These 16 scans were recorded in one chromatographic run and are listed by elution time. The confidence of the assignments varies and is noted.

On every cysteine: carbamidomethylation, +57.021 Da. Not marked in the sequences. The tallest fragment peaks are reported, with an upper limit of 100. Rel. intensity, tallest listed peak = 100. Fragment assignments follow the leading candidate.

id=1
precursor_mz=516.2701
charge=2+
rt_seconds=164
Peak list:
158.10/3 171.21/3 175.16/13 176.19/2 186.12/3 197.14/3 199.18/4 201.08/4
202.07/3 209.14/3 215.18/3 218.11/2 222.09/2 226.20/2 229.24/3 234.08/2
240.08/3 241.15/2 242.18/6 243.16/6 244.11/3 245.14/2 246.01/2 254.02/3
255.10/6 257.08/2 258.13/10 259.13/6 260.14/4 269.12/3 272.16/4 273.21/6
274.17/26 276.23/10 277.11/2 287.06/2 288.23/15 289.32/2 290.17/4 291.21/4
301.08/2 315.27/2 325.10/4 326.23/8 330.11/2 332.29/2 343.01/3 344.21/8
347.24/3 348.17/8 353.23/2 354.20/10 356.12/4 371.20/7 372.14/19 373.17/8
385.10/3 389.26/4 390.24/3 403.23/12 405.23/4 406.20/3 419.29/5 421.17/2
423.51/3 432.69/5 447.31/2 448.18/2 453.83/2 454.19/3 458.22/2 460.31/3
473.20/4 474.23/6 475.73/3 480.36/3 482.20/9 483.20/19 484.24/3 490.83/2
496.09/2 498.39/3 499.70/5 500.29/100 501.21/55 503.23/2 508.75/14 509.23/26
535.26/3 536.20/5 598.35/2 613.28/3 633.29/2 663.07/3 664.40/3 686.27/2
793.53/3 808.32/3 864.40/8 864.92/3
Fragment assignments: nothing assigned
Call: no peptide assigned

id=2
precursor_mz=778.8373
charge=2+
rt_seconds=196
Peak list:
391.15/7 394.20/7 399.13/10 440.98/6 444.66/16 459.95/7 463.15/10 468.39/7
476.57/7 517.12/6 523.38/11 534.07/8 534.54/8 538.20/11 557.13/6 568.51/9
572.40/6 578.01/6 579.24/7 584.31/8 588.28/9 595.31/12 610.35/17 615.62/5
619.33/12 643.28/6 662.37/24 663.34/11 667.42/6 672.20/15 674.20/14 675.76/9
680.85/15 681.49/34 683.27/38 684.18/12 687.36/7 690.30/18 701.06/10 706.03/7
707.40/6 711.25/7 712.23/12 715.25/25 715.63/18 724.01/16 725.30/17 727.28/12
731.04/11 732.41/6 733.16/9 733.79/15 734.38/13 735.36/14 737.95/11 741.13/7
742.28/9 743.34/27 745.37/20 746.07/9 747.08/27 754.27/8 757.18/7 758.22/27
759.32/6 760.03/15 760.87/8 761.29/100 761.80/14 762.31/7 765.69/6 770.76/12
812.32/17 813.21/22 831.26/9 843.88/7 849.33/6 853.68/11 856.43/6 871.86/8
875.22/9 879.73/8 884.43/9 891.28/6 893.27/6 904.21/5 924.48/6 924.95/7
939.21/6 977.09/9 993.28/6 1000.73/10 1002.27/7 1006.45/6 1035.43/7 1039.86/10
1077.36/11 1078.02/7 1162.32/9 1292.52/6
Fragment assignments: y4 463.15, y7 745.37, y10 1162.32, y12(2+) 681.49, b7 812.32, y8-NH3 856.43, b8-H2O 891.28, b9-NH3 1006.45, b10-NH3 1077.36
Call: GHAECEQPNASTQK (probable)
Mass error: -5.4 ppm
Protein match: Phospholipid-transporting ATPase (AB1Y20_008228, A0AB34ITL4)
Protein positions: 252-265
Protein's organism: Prymnesium parvum

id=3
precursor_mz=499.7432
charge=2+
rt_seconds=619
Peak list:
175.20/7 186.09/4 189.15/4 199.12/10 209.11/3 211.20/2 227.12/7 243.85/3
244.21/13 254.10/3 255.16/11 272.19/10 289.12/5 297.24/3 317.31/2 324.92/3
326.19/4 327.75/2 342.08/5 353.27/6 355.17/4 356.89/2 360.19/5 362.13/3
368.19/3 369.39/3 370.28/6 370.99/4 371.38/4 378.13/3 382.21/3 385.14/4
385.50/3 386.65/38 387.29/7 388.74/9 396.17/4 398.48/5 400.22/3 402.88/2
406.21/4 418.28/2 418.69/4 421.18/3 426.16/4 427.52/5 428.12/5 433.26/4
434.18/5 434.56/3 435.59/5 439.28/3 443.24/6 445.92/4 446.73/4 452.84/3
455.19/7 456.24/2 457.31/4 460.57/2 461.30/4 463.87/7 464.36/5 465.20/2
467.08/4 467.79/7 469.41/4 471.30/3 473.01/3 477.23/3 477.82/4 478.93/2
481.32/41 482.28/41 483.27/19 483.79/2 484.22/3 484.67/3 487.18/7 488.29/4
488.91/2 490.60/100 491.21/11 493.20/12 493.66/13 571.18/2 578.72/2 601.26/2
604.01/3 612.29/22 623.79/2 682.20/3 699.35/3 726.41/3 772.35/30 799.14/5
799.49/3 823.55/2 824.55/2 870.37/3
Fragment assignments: y1 175.20, y2 289.12, y3 426.16, y4 483.27, y5 612.29, y6 772.35, y6(2+) 386.65, b2 227.12, b3 387.29, y2-NH3 272.19, a2 199.12, parent-H2O(2+) 490.60
Call: LLCEGHNR (probable)
Mass error: -4.5 ppm
Protein match: MIR domain-containing protein (AB1Y20_000761, A0AB34K5R9)
Protein positions: 1880-1887
Protein's organism: Prymnesium parvum

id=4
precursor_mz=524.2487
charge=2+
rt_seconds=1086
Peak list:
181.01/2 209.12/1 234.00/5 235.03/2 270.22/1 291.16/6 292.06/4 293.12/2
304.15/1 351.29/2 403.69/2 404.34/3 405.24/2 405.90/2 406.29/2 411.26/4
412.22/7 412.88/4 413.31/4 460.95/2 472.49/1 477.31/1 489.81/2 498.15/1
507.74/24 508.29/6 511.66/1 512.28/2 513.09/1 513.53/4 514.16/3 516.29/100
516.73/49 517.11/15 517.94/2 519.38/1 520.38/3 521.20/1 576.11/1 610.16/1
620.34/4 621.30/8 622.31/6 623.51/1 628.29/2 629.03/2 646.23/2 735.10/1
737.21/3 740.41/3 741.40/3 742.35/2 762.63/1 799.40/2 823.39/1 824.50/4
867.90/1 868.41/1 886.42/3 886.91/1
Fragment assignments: nothing assigned
Call: no reliable match

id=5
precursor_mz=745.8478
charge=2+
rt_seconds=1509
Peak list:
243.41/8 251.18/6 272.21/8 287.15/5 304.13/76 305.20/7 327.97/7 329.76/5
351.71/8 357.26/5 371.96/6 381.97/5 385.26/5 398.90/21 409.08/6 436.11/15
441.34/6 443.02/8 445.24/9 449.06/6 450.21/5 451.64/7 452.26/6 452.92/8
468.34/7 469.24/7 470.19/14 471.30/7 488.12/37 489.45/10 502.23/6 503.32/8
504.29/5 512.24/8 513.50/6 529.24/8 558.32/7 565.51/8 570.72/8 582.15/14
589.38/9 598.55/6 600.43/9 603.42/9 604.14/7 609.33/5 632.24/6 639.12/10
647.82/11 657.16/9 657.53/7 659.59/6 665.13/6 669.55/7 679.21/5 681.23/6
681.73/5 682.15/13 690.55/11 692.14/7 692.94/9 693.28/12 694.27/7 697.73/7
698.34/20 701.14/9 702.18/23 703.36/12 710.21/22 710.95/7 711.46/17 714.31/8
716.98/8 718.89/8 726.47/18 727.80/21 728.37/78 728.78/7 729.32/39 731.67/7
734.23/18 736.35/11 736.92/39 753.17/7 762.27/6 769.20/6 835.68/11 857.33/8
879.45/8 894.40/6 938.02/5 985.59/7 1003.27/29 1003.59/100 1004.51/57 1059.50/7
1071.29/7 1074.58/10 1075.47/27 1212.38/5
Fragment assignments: y8 734.23, y11 1003.59, y12 1074.58, y15(2+) 710.21, b5 488.12, y3-H2O 287.15, b5-H2O 470.19, parent-H2O(2+) 736.92, y11 13C 1004.51
Call: ATDEAPATAAETGSAK (likely)

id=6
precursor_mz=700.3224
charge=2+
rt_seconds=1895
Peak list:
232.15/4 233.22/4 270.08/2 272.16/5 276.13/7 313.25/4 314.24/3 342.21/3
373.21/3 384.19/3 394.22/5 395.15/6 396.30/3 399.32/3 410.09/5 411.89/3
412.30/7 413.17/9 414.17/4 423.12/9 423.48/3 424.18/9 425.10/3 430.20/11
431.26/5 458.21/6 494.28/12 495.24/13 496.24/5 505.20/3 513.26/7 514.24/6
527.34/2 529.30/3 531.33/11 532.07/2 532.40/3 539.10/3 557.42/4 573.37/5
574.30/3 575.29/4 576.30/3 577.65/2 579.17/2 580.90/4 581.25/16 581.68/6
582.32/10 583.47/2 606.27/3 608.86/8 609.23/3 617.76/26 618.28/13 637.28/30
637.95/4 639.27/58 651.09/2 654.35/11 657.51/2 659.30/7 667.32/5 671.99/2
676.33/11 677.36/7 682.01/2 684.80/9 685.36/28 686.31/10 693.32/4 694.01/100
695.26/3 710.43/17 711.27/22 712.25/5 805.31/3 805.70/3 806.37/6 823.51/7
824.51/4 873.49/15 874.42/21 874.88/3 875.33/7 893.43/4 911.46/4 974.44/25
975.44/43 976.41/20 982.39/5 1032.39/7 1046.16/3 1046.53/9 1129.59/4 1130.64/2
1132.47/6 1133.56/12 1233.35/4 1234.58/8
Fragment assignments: nothing assigned
Call: no confident match

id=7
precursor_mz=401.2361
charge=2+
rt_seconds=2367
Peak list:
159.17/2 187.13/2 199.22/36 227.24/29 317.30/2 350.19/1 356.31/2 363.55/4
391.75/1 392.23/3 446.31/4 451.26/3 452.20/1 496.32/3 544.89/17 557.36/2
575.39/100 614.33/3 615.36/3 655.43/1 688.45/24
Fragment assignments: y3 317.30, y4 446.31, y5 575.39, y6 688.45, b2 227.24, b3 356.31, b6 655.43, y5-H2O 557.36, a2 199.22, parent-H2O(2+) 392.23
Call: ILEEGLK (probable)
Mass error: -8.4 ppm

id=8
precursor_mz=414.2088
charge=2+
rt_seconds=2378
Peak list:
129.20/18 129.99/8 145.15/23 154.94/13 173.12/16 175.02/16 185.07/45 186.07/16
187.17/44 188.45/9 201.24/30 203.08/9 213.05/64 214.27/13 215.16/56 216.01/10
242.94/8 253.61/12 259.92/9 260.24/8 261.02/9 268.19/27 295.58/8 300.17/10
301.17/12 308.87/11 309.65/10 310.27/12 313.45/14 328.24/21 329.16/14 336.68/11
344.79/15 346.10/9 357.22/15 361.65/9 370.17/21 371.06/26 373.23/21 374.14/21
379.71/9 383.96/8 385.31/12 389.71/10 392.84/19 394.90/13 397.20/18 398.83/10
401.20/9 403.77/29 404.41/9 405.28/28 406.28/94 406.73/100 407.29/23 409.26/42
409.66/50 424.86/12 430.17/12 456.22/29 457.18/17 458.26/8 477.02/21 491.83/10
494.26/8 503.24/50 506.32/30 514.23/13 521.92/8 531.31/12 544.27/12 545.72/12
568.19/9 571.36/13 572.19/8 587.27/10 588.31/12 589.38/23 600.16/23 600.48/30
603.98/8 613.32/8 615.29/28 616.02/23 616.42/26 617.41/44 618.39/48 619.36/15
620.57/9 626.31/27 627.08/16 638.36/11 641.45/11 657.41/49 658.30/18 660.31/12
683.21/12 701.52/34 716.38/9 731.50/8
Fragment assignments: nothing assigned
Call: unknown

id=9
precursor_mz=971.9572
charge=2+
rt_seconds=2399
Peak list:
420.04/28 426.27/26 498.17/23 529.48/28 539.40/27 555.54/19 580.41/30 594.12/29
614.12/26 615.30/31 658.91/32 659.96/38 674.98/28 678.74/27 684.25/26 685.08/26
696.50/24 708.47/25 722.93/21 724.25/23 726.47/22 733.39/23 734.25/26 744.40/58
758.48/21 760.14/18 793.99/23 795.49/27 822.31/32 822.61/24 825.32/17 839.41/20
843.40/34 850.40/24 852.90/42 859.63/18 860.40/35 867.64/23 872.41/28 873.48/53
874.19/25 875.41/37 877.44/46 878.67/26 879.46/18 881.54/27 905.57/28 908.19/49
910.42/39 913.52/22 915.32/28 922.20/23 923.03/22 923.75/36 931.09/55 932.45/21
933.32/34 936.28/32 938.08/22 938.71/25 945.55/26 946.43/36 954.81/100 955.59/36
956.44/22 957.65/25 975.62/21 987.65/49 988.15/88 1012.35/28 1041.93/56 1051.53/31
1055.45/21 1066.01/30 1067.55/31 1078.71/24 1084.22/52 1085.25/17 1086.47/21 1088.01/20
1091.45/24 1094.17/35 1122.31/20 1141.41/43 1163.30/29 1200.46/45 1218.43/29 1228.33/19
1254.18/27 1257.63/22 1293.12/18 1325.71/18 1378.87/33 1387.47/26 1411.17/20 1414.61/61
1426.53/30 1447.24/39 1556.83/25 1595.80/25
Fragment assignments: y10 987.65, y11 1086.47, y12 1200.46, y15 1556.83, y18(2+) 936.28, b6 615.30, b10 1084.22, b11 1141.41, b12 1228.33, b14 1414.61, b8-H2O 839.41, b10 13C 1085.25
Call: ASEVNNQNVQGSGEGSPIR (probable)
Mass error: -7.3 ppm
Protein match: Rotatin N-terminal domain-containing protein (AB1Y20_011652, A0AB34II21)
Protein positions: 1641-1659
Protein's organism: Prymnesium parvum

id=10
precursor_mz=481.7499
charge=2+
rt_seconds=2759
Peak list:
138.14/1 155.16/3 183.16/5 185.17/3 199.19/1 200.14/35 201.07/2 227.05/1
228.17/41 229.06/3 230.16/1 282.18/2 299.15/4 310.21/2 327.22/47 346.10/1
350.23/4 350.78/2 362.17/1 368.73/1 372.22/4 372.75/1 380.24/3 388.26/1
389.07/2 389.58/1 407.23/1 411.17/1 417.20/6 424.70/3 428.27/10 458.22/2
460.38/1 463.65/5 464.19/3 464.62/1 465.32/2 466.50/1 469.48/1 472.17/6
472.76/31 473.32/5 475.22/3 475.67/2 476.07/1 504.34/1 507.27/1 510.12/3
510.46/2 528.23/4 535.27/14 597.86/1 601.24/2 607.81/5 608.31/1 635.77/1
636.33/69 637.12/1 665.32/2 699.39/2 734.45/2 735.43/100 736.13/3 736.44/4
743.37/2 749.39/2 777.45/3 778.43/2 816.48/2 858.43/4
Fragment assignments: nothing assigned
Call: no reliable match

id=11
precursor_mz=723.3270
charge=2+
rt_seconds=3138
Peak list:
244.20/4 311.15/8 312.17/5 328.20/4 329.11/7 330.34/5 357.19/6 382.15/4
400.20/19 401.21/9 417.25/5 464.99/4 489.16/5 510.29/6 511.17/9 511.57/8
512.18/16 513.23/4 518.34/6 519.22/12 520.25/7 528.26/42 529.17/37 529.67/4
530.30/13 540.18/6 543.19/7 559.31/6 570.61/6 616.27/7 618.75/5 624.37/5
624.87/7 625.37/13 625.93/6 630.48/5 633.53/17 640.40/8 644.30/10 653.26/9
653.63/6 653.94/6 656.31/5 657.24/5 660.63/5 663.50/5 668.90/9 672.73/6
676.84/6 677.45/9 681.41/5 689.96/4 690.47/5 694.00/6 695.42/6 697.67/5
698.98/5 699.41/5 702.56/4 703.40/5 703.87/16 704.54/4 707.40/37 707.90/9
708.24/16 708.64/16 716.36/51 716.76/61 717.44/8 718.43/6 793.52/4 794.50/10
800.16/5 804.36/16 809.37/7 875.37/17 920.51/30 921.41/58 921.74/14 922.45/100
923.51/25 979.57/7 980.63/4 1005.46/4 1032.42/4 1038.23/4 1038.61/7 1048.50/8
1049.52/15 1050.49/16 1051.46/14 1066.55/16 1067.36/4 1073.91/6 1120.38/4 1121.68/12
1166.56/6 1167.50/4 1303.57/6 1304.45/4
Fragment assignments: nothing assigned
Call: unknown

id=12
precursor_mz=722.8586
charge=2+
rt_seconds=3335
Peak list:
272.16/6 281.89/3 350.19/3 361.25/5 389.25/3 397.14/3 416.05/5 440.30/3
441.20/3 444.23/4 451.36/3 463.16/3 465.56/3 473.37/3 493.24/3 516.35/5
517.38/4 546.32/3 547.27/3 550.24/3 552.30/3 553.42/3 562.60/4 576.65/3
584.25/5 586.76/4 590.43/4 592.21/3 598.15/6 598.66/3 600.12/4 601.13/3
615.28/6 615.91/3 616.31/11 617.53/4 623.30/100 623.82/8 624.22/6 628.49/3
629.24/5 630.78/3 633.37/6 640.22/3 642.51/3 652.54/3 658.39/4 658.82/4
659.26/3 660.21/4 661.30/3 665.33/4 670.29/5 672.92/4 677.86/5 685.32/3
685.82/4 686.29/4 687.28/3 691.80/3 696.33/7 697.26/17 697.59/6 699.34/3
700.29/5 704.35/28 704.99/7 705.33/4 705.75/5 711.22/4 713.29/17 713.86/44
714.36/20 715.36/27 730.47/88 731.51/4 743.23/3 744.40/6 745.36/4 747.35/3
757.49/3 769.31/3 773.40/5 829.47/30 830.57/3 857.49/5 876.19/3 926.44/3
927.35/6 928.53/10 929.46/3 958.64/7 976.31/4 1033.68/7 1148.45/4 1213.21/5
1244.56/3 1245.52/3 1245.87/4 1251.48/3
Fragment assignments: nothing assigned
Call: not identified

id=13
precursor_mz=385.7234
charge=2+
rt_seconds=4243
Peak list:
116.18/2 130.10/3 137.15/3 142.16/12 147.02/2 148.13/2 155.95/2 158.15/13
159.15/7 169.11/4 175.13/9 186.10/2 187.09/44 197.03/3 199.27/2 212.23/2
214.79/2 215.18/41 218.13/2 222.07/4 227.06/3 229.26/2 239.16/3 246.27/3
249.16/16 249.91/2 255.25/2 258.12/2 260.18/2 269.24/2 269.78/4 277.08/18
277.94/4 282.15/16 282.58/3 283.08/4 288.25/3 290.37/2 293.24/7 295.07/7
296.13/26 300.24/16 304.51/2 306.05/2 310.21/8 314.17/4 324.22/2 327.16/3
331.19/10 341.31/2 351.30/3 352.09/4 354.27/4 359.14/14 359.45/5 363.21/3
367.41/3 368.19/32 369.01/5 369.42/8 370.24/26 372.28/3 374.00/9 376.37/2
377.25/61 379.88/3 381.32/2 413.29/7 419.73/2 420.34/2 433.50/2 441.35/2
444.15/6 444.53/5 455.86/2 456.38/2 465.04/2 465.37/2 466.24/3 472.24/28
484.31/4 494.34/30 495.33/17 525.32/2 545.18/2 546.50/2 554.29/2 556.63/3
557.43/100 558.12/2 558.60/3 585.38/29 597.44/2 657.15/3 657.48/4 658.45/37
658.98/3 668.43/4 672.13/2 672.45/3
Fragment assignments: nothing assigned
Call: none found

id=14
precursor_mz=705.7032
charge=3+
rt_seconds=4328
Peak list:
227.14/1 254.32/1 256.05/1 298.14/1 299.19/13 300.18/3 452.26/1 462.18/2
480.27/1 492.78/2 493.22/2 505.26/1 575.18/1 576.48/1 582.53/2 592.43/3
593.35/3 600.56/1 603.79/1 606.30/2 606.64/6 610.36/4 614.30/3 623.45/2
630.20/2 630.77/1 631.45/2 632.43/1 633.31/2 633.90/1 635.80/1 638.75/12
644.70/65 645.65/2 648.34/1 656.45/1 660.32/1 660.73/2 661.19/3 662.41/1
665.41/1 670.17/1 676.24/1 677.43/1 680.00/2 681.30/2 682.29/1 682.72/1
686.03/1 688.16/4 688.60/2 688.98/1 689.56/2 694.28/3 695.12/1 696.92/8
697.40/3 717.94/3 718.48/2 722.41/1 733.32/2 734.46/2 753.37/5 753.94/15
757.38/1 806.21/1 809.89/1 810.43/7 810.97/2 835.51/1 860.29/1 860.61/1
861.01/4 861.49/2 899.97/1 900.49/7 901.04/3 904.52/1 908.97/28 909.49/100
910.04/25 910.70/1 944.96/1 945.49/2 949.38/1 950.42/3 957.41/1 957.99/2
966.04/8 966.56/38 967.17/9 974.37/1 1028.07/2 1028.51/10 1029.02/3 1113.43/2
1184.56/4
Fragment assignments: y12(2+) 717.94, y13(2+) 753.37, y16(2+) 908.97, y17(2+) 966.04, y17(3+) 644.70, b3 299.19, b6 610.36, b12(2+) 680.00, b6-H2O 592.43, b11-H2O 1184.56, y17-H2O(3+) or y17-NH3(3+) 638.75
Call: ALNPTLADDYQRPSVVVEK (probable)
Mass error: -6.1 ppm

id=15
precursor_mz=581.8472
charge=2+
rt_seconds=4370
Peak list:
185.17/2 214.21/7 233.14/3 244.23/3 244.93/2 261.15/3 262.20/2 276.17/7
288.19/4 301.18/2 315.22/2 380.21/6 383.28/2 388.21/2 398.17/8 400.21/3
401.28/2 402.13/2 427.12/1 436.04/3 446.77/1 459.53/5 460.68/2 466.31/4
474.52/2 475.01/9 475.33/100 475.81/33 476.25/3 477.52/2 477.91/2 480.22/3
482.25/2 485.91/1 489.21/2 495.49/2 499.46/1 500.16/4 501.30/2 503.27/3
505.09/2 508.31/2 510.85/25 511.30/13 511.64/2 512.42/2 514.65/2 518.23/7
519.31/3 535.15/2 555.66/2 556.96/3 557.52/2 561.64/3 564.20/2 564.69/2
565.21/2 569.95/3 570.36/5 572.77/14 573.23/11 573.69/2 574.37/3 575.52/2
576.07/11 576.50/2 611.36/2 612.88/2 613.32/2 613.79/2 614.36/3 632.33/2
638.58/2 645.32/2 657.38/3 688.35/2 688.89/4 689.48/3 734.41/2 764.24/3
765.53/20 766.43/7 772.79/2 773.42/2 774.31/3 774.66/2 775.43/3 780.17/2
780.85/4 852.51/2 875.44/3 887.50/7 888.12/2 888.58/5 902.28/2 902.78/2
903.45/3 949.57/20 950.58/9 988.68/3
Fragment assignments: y2 288.19, y3 401.28, y7 765.53, y9 949.57, y9(2+) 475.33, y10(2+) 510.85, b3 214.21, b5 398.17, b10 875.44, b11 988.68, b5-H2O 380.21, a9 734.41, parent-H2O(2+) 572.77, y7 13C 766.43, y9 13C 950.58
Call: AAAPSPGPLLLR (confident)
Mass error: -6.1 ppm

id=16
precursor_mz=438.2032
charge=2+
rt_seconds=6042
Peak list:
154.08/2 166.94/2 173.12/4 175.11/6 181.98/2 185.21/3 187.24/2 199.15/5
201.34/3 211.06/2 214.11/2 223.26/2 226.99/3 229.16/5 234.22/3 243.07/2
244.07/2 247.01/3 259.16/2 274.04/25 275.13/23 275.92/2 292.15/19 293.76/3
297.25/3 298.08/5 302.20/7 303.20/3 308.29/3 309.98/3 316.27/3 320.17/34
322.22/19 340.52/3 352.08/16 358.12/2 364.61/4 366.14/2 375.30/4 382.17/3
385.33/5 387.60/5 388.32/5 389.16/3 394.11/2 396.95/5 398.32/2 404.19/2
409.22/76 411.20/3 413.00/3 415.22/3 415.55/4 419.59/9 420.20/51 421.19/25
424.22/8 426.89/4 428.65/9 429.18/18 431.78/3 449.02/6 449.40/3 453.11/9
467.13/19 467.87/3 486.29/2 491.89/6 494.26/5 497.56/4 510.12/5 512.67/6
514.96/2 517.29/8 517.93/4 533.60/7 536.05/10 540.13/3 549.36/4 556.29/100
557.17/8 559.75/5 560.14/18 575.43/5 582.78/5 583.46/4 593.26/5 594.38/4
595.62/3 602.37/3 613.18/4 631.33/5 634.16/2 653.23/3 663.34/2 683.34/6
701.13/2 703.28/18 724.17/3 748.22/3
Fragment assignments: nothing assigned
Call: unknown

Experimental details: Material from Prymnesium parvum was analysed. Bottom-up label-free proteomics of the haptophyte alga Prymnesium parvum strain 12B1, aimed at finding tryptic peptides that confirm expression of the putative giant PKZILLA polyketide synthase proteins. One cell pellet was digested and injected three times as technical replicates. Sample details: strain: 12B1; material: lyophilized cell pellet; extract: tryptic peptides (urea/SDS lysate). Enzyme used for proteolysis: trypsin. MS/MS on Orbitrap Fusion, fragmentation by CID. Fragment m/z values are accurate only to about 0.5.